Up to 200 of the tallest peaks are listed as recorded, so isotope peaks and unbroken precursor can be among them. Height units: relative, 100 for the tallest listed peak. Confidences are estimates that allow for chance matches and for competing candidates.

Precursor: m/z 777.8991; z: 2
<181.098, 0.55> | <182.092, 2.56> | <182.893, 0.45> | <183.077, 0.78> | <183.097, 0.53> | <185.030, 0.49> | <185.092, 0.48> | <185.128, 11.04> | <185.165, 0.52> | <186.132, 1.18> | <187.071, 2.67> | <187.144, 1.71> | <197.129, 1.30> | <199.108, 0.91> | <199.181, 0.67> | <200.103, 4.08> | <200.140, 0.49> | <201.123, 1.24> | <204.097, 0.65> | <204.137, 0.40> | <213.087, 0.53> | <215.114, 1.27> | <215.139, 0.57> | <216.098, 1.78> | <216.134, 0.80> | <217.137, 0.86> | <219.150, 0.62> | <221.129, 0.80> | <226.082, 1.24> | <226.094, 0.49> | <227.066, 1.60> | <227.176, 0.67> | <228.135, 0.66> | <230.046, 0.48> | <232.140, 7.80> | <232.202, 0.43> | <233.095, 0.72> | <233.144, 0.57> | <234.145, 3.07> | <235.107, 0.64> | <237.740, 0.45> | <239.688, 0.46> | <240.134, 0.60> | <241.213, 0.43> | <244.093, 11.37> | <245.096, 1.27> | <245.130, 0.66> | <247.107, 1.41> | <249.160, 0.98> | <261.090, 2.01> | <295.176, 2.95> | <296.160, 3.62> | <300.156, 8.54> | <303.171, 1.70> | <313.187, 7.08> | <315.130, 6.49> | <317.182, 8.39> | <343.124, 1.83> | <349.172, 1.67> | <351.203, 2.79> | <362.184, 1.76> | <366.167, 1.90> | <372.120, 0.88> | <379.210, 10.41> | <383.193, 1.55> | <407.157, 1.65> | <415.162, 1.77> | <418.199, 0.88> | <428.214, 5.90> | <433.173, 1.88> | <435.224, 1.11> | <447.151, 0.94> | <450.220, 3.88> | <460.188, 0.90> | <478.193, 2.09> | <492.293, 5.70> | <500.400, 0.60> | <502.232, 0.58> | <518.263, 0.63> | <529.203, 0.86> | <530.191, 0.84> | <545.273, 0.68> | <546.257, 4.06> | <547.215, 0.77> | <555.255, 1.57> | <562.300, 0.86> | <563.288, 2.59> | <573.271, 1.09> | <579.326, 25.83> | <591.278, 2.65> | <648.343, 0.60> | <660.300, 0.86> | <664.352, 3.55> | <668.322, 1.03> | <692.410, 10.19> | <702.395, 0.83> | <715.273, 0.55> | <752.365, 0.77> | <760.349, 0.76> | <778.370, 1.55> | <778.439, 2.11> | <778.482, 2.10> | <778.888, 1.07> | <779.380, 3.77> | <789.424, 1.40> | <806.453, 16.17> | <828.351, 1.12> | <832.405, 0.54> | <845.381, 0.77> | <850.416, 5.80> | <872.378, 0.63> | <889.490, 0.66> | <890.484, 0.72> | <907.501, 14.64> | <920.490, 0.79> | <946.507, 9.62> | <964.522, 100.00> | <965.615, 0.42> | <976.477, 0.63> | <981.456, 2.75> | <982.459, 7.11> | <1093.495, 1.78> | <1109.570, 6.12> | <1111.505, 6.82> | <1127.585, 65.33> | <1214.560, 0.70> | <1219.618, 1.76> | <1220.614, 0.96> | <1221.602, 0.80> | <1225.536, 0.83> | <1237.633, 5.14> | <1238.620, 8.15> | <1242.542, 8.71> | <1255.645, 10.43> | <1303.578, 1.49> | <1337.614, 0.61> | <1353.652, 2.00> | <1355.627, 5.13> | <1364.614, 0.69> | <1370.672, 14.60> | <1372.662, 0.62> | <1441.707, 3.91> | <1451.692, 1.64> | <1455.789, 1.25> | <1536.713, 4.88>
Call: LADQYGTNISLFGR
Posterior probability: 99%
Monoisotopic mass: 1553.7838 Da; Precursor error: -0.1 ppm; Explained intensity: 69%; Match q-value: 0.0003; Protein match: Acetyl-CoA carboxylase (ACC1, Q00955); Position in protein: 304-317; Species: Saccharomyces cerevisiae; Specificity: one end was not made by the enzyme
Interpreted peaks: 185.128 -> b2 | 186.132 -> b2 isotope | 187.071 -> int. AD | 200.140 -> int. NI-CO | 201.123 -> int. IS | 215.114 -> y2-NH3 | 216.098 -> int. TN | 228.135 -> int. NI | 232.140 -> y2 | 233.144 -> y2 isotope | 244.093 -> int. DQ | 245.096 -> int. DQ isotope | 300.156 -> b3 | 315.130 -> int. ADQ | 362.184 -> y3-NH3 | 379.210 -> y3 | 407.157 -> int. DQY | 428.214 -> b4 | 478.193 -> int. ADQY | 492.293 -> y4 | 562.300 -> y5-NH3 | 573.271 -> b5-H2O | 579.326 -> y5 | 591.278 -> b5 | 692.410 -> y6 | 789.424 -> y7-NH3 | 806.453 -> y7 | 845.381 -> b8-H2O | 889.490 -> y8-H2O | 907.501 -> y8 | 946.507 -> y9-H2O | 964.522 -> y9 | 976.477 -> b9 | 1109.570 -> y10-H2O | 1127.585 -> y10 | 1237.633 -> y11-H2O | 1238.620 -> y11-NH3 | 1255.645 -> y11 | 1353.652 -> y12-NH3 | 1370.672 -> y12 | 1441.707 -> y13

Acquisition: The sample is from Saccharomyces cerevisiae. The sample: material: affinity pull-down eluate. Digestion of the proteins employed trypsin. The instrument in this experiment was Orbitrap Fusion Lumos. Where isotope peaks gave a fragment's charge, it was converted to its singly charged m/z.